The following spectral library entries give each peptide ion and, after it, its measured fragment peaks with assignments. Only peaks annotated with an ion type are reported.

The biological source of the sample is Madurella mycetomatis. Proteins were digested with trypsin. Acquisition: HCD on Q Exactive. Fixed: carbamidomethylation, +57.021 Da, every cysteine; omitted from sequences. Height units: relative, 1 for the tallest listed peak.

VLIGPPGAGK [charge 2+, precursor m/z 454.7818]
143.12	0.06 (int(IG-CO))
147.11	0.05 (y1)
155.08	0.25 (int(GP))
171.11	0.05 (int(IG))
185.16	1.00 (a2)
195.11	0.05 (int(PP))
204.13	0.07 (y2)
213.16	0.43 (b2)
226.12	0.14 (int(PGA))
252.13	0.06 (int(GPP))
263.65	0.08 (y6++)
275.17	0.10 (y3)
283.14	0.10 (int(PGAG))
309.15	0.06 (int(GPPG))
323.17	0.08 (int(PPGA))
332.19	0.12 (y4)
380.19	0.30 (int(PPGAG))
429.25	0.53 (y5)
526.30	0.89 (y6)
583.32	0.91 (y7)
696.40	0.32 (y8)
Assignment confidence: near certain

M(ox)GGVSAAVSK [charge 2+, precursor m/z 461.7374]
141.07	0.25 (b2-CH4SO)
147.11	0.56 (y1)
177.07	0.21 (a2)
198.09	0.20 (b3-CH4SO)
205.06	0.49 (b2)
216.13	0.18 (y2-H2O)
230.11	0.35 (int(SAA))
234.15	1.00 (y2)
240.13	0.23 (int(VSA-H2O))
244.13	0.18 (int(GVS))
258.15	0.11 (int(VSA))
262.08	0.28 (b3)
315.17	0.10 (int(GVSA))
329.18	0.19 (int(VSAA))
333.21	0.22 (y3)
404.25	0.17 (y4)
455.23	0.12 (b6-CH4SO)
475.29	0.17 (y5)
526.26	0.39 (b7-CH4SO)
562.32	0.56 (y6)
661.39	0.14 (y7)
718.40	0.11 (y8)
775.43	0.15 (y9)
Assignment confidence: near certain

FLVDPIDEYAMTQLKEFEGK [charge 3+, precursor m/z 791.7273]
183.15	0.36 (int(PI-CO))
185.09	0.07 (int(DP-CO))
185.17	0.06 (int(LV-CO))
186.12	0.04 (y2-H2O)
187.11	0.04 (y2-NH3)
204.13	0.15 (y2)
211.14	0.11 (int(PI))
213.09	0.11 (int(DP))
213.16	0.05 (int(LV))
229.12	0.04 (int(ID))
230.11	0.07 (int(TQ))
233.16	1.00 (a2)
235.11	0.03 (int(YA))
245.08	0.13 (int(DE))
258.14	0.04 (int(KE))
261.16	0.48 (b2)
312.15	0.04 (int(VDP))
315.17	0.06 (y3-H2O)
326.17	0.37 (int(DPI))
328.19	0.05 (int(LVD))
358.16	0.04 (int(IDE))
360.23	0.04 (b3)
408.14	0.11 (int(DEY))
441.20	0.07 (int(DPID))
455.21	0.13 (int(PIDE))
479.18	0.08 (int(DEYA))
480.25	0.10 (y4)
591.28	0.08 (y5-H2O)
609.28	0.12 (y5)
618.28	0.05 (int(PIDEY))
737.38	0.17 (y6)
850.47	0.12 (y7)
961.50	0.06 (y8-NH3)
978.52	0.05 (y8)
1079.58	0.20 (y9)
1210.61	0.15 (y10)
1281.64	0.16 (y11)
1444.69	0.10 (y12)
1688.78	0.09 (y14)
Assignment confidence: near certain

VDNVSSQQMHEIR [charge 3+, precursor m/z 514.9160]
158.09	0.09 (y1-NH3)
175.12	0.56 (y1)
186.12	0.58 (int(NV-CO))
187.11	0.52 (a2)
202.08	0.14 (int(DN-CO))
214.12	0.16 (int(NV))
215.10	0.51 (b2)
216.10	0.15 (int(SQ))
230.08	0.86 (int(DN))
239.11	0.09 (int(HE-CO))
257.12	0.10 (int(QQ))
267.11	0.21 (int(HE))
269.11	0.11 (int(MH))
277.66	0.12 (y4++)
288.20	0.89 (y2)
301.15	0.08 (a3)
311.13	0.08 (b3-H2O)
312.12	0.09 (b3-NH3)
329.15	0.39 (b3)
344.16	0.08 (int(SQQ))
398.15	0.14 (int(MHE))
398.70	0.11 (y6-NH3++)
400.22	0.08 (y3-NH3)
417.24	0.40 (y3)
431.19	0.12 (int(SSQQ))
462.23	0.09 (y7-H2O++)
462.72	0.23 (y7-NH3++)
537.28	0.14 (y4-NH3)
554.30	0.95 (y4)
558.27	0.20 (y9++)
668.32	0.08 (y5-NH3)
685.34	0.89 (y5)
795.39	0.11 (y6-H2O)
796.38	0.27 (y6-NH3)
813.40	0.78 (y6)
924.44	0.28 (y7-NH3)
941.46	0.35 (y7)
1011.47	0.11 (y8-NH3)
1028.49	0.55 (y8)
1097.51	0.09 (y9-H2O)
1098.50	0.16 (y9-NH3)
1115.53	1.00 (y9)
Assignment confidence: near certain